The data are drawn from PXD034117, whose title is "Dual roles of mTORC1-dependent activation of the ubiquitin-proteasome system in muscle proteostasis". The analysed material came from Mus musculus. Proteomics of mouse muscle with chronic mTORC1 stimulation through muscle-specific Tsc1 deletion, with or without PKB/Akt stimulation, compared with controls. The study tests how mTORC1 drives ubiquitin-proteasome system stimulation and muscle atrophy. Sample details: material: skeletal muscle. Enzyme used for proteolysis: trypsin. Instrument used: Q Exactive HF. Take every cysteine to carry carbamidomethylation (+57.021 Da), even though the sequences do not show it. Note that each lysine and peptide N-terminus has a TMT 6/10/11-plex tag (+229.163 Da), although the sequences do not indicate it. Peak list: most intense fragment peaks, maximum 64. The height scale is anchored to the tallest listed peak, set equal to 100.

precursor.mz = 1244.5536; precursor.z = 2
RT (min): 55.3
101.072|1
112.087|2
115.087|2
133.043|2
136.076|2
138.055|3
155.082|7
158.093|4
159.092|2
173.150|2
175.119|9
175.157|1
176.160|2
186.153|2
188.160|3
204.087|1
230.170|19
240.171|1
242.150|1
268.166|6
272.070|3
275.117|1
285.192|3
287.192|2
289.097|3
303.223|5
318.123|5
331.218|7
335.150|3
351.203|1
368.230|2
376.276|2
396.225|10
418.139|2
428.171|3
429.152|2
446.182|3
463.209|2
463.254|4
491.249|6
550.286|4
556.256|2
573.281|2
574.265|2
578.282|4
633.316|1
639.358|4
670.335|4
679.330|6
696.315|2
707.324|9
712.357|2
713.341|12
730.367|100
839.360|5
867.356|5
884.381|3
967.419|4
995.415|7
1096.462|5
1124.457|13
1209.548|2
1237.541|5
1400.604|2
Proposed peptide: TCSECQELYWGDPGLQCR
Confidence: very strong
Chemical formula: C101[13C]4H159N28[15N]O35S3; Theoretical neutral mass: 2487.0820 Da; Mass error: +4.3 ppm; Intensity explained: 84%; Protein match: Laminin subunit beta-2 (Lamb2, Q61292); Protein positions: 1125-1142; Observed mass: 2487.093 Da; Order not fixed by the main ion series: W10-D12, G14-L15
Fragment ions:
101.072 imm(Q)
112.087 imm(R-NH3)
133.043 imm(C(cam))
136.076 imm(Y)
155.082 int(PG)
158.093 y(1)-NH3
159.092 imm(W)
175.119 y(1)
230.170 whole tag
242.150 int(LQ)
268.166 int(PGL)
289.097 int(CQ)
303.223 a(1)
318.123 y(2)-NH3
331.218 b(1)
335.150 y(2)
396.225 int(PGLQ)
418.139 int(ECQ)
446.182 y(3)-NH3
463.209 y(3)
463.254 a(2)
491.249 b(2)
550.286 a(3)
556.256 int(PGLQC)
578.282 b(3)
633.316 y(5)
679.330 a(4)
707.324 b(4)
713.341 y(6)-NH3
730.367 y(6)
839.360 a(5)
867.356 b(5)
967.419 a(6)
995.415 b(6)
1096.462 a(7)
1124.457 b(7)
1209.548 a(8)
1237.541 b(8)
1400.604 b(9)